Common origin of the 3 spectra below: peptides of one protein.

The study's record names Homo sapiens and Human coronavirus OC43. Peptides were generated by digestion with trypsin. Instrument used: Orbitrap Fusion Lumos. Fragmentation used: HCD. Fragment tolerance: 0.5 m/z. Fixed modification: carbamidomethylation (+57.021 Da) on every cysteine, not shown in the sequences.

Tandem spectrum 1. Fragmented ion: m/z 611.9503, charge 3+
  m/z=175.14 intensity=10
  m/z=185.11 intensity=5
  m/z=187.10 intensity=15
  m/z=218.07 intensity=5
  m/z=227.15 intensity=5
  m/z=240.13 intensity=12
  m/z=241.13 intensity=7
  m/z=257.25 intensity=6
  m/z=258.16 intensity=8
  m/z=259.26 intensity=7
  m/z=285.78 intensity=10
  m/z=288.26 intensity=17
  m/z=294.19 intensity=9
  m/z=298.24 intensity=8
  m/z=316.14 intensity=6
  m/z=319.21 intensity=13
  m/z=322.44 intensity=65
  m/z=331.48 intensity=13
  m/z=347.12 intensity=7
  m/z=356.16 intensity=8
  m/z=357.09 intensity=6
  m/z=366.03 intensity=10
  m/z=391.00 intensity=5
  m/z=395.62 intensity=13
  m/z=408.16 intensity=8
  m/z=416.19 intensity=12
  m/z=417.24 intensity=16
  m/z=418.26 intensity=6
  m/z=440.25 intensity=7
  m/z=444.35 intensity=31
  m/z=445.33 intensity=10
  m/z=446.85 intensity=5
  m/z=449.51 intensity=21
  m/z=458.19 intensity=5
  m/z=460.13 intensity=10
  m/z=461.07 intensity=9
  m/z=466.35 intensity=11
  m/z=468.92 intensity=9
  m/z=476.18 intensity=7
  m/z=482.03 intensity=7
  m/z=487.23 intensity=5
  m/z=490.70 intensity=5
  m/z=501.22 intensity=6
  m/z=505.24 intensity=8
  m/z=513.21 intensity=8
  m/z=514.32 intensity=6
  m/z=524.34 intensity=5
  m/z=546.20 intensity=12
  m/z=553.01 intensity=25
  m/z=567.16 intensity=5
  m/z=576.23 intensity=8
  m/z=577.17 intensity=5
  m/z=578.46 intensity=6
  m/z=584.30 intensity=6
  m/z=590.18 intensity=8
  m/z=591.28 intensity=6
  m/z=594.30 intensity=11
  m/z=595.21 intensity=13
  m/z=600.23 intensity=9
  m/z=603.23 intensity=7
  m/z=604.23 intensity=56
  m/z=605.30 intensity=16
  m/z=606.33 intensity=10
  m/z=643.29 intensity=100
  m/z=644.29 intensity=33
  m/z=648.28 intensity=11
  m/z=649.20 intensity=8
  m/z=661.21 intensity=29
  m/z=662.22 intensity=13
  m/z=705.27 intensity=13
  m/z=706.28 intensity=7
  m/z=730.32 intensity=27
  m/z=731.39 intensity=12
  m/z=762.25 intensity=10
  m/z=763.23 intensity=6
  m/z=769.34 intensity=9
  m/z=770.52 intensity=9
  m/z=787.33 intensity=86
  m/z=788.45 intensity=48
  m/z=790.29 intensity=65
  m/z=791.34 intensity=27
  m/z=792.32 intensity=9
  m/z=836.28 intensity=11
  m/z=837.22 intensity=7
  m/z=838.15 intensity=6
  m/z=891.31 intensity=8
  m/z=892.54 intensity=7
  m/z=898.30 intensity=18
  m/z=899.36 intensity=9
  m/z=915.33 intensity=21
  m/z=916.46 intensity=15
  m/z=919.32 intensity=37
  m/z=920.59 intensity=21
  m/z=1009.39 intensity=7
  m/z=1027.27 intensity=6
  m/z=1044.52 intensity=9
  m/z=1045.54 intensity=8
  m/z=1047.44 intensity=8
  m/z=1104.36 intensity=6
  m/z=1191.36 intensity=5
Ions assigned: [(175.14, "y1"), (288.26, "y2"), (417.24, "y3"), (546.20, "y4"), (643.29, "y5"), (730.32, "y6"), (787.33, "y7"), (915.33, "y8"), (458.19, "y8^2"), (1044.52, "y9"), (444.35, "b4"), (604.23, "b5"), (661.21, "b6"), (790.29, "b7"), (395.62, "b7^2"), (919.32, "b8"), (460.13, "b8^2"), (1047.44, "b9"), (524.34, "b9^2"), (1104.36, "b10"), (553.01, "b10^2"), (1191.36, "b11"), (769.34, "y7-H2O"), (227.15, "b2-NH3"), (416.19, "a4"), (576.23, "a5"), (762.25, "a7"), (418.26, "y3 iso1"), (445.33, "b4 iso1"), (605.30, "b5 iso1"), (644.29, "y5 iso1"), (662.22, "b6 iso1"), (731.39, "y6 iso1"), (788.45, "y7 iso1"), (791.34, "b7 iso1"), (916.46, "y8 iso1")]
Plausible peptides:
#1 RSSLCGEEQGSPEELR - confident, 99%

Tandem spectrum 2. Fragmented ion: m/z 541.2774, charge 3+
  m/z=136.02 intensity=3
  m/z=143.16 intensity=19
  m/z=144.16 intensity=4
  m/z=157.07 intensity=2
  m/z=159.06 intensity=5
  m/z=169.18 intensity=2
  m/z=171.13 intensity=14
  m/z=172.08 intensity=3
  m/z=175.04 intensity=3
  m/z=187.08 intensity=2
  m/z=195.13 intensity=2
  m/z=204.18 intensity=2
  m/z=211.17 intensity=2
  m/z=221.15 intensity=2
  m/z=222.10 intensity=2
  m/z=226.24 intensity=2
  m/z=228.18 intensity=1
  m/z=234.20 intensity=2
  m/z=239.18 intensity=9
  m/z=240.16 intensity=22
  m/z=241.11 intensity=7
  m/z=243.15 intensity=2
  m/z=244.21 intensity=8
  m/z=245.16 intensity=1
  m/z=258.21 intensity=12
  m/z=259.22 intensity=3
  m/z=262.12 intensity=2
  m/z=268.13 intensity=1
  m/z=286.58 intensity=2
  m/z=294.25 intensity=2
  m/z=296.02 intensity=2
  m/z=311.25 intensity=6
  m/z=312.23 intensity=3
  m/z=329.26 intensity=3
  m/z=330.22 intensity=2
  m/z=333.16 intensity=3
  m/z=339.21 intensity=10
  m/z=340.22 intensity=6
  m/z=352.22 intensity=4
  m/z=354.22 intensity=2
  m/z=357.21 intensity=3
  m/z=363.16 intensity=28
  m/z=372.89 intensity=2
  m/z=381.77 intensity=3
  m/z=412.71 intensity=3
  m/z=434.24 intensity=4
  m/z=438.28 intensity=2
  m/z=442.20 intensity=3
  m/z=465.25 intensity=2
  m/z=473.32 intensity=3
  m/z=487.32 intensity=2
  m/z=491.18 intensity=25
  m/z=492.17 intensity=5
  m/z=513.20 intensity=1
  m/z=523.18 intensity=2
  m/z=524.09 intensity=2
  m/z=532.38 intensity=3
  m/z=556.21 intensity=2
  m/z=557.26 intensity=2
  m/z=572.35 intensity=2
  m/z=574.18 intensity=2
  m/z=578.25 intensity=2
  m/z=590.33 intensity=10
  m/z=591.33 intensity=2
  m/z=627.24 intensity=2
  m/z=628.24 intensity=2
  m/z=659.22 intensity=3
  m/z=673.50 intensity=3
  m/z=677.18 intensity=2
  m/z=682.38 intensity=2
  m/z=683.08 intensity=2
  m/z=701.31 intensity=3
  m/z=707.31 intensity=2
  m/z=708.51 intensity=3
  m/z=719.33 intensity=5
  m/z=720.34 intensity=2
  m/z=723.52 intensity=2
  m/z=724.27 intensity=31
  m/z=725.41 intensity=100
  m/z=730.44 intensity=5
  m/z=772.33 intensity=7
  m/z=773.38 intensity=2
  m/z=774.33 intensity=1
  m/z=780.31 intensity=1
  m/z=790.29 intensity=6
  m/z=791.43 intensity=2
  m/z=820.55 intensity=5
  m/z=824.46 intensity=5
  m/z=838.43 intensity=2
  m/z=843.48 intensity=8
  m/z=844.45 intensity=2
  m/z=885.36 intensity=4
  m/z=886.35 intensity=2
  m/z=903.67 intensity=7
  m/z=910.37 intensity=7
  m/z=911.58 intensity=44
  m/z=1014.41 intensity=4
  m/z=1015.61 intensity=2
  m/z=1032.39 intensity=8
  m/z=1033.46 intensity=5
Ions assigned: [(175.04, "y1"), (333.16, "y3"), (434.24, "y4"), (491.18, "y5"), (590.33, "y6"), (719.33, "y7"), (682.38, "y12^2"), (339.21, "b5^2"), (790.29, "b6"), (1032.39, "b8"), (724.27, "b13^2"), (572.35, "y6-H2O"), (701.31, "y7-H2O"), (659.22, "b5-H2O"), (772.33, "b6-H2O"), (885.36, "b7-H2O"), (1014.41, "b8-H2O"), (492.17, "y5 iso1"), (591.33, "y6 iso1"), (720.34, "y7 iso1"), (773.38, "b6-H2O iso1"), (791.43, "b6 iso1"), (886.35, "b7-H2O iso1"), (1033.46, "b8 iso1")]
Plausible peptides:
#1 EEFRDLLEVGTASR - confident, 99%

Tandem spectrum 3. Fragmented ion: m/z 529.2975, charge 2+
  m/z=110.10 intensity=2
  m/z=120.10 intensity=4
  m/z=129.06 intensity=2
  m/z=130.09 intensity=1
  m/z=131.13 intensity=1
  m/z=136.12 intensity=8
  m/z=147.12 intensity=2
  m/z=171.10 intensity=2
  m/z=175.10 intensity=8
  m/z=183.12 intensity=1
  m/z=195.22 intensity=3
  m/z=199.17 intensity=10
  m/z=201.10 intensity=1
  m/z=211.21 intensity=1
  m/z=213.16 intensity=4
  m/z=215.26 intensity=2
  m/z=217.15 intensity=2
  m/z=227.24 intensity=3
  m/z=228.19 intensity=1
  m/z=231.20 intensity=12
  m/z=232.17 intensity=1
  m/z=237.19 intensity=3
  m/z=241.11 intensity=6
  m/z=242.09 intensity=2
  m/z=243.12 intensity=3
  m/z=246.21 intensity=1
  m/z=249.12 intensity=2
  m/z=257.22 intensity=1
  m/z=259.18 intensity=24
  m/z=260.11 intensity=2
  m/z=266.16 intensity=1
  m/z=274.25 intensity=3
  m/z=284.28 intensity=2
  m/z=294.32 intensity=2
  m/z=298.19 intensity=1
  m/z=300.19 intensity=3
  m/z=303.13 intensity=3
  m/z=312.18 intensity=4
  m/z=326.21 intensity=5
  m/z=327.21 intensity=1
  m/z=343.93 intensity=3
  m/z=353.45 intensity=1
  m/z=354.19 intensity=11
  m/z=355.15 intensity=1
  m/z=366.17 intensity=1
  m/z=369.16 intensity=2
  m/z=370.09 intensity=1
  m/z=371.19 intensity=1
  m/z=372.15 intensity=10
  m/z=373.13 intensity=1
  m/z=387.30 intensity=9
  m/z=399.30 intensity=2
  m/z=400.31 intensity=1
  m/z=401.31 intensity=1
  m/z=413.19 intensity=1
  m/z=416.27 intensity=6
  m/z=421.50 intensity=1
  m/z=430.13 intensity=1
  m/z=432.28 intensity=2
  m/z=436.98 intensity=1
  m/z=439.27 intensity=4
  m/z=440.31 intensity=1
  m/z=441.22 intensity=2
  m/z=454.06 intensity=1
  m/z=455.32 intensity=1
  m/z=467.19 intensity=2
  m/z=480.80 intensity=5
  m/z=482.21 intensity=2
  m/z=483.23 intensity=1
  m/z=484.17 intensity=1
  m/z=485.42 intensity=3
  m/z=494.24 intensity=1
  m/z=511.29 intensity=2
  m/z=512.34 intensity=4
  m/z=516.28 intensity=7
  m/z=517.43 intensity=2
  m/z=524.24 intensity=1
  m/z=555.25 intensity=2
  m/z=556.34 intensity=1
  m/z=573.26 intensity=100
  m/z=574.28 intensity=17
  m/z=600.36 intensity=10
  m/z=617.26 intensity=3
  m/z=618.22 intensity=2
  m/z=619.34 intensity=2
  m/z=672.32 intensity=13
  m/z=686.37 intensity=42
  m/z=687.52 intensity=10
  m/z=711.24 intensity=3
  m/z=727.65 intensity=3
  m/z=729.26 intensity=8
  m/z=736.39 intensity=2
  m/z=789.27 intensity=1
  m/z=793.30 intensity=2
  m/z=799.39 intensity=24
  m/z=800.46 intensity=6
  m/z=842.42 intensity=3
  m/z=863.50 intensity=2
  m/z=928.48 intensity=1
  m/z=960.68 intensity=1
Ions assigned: [(175.10, "y1"), (274.25, "y2"), (387.30, "y3"), (516.28, "y4"), (573.26, "y5"), (686.37, "y6"), (799.39, "y7"), (259.18, "b2"), (372.15, "b3"), (241.11, "b2-H2O"), (354.19, "b3-H2O"), (467.19, "b4-H2O"), (231.20, "a2"), (355.15, "b3-H2O iso1"), (373.13, "b3 iso1"), (517.43, "y4 iso1"), (574.28, "y5 iso1"), (687.52, "y6 iso1"), (800.46, "y7 iso1")]
Plausible peptides:
#1 EELIGELVR - confident, 99%

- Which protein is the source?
  Kinesin-like protein KIF7 (KIF7, Q2M1P5, Homo sapiens).

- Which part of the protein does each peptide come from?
  EEFRDLLEVGTASR (151-164), EELIGELVR (721-729), RSSLCGEEQGSPEELR (1279-1294).

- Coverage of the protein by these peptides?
  39 of the 1343 residues, or 3%.